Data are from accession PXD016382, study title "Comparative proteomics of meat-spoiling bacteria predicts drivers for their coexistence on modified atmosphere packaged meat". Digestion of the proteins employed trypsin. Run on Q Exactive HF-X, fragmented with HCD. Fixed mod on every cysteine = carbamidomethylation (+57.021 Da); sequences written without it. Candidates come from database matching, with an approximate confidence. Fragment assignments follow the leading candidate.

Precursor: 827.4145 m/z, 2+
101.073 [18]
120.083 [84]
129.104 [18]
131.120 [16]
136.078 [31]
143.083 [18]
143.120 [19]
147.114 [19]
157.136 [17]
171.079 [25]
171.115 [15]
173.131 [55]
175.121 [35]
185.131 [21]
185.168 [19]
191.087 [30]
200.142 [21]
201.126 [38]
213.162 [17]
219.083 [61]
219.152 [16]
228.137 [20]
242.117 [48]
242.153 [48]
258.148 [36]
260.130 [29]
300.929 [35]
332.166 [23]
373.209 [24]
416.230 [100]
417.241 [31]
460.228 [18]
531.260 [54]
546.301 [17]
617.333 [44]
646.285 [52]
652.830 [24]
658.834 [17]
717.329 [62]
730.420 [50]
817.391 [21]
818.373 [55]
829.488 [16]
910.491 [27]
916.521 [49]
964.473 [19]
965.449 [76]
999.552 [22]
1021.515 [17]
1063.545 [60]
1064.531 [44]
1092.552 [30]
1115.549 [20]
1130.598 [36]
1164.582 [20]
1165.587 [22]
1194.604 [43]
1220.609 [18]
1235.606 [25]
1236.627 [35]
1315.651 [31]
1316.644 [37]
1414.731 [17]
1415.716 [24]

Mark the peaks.
y(1)+ 175.12; y(4)+ 546.30; y(5)+ 617.33; y(6)+ 730.42; y(7)+ 829.49; y(8)+ 916.52; y(10)+ 1194.60; b(2)+ 219.08; b(3)+ 332.17; b(4)+ 460.23; y(10)-CH4SO+ 1130.60; y(11)-H2O++ 652.83; b(13)-CH4SO+ 1415.72; a(2)+ 191.09; Q immonium 101.07

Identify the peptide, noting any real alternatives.
1) AM(+15.99)LQMM(+15.99)SVIAELER (confidence 0.95)

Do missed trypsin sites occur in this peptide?
It has none.

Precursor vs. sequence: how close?
The theoretical value, m/z 827.4041, yields a relative error of +12.6 ppm.

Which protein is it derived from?
Resolvase (CKN69_13260, A0A2R8A4U3, Carnobacterium divergens), residues 103 to 116; number of other genes with the same peptide: 2.

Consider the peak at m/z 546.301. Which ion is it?
What appears at m/z 546.301 is y(4)+, namely the last 4 residues (ELER), charge 1+.